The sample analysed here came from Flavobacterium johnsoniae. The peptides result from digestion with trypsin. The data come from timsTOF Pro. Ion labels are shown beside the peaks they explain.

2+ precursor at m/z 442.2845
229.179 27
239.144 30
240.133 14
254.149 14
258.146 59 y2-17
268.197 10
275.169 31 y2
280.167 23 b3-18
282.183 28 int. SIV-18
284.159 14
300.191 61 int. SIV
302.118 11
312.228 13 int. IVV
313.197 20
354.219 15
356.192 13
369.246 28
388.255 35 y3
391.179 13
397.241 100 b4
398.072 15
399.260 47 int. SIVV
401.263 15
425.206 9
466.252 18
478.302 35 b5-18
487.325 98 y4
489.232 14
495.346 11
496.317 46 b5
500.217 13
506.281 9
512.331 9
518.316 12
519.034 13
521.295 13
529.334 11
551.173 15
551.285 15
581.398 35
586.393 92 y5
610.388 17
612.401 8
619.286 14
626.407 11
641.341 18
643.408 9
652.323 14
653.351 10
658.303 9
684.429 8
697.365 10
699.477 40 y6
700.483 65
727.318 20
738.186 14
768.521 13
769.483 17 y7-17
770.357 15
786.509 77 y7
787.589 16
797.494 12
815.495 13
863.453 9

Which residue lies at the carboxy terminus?
Lysine, K.

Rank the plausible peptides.
PSIVVIQK
Estimated confidence: high
Other contenders: nothing close

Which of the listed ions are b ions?
b4 and b5.

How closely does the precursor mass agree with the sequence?
We calculate m/z 442.2842, so the error is +0.7 ppm.

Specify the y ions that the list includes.
y2, y3, y4, y5, y6 and y7.

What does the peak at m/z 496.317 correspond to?
Assignment for m/z 496.317: b5, i.e. the first 5 residues (PSIVV), charge 1+.